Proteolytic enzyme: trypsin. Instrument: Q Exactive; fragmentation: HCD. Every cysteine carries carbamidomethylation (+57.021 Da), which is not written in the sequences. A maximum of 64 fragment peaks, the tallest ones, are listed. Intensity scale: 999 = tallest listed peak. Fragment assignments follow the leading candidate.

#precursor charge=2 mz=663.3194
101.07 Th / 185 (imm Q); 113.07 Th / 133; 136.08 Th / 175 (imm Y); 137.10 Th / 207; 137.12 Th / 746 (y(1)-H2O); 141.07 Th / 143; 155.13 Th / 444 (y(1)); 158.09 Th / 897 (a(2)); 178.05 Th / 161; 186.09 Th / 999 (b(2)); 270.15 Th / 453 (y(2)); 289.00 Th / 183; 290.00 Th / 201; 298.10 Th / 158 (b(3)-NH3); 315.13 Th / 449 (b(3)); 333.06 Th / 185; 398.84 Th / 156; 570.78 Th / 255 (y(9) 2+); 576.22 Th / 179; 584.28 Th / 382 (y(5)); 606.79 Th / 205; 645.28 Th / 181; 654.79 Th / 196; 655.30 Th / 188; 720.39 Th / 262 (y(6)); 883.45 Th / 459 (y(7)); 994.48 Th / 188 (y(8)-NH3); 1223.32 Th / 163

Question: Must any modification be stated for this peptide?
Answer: Yes, the peptide bears a heavy SILAC label on K6 and a heavy SILAC label on K11.

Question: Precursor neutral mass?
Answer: With 1.00728 as the proton mass, (m/z − 1.00728) × 2 = 1324.624 Da.

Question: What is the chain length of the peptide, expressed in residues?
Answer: Number of residues: 11.

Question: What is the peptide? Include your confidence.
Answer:
* NAEQYK(+8)DQADK(+8) - near certain, 99%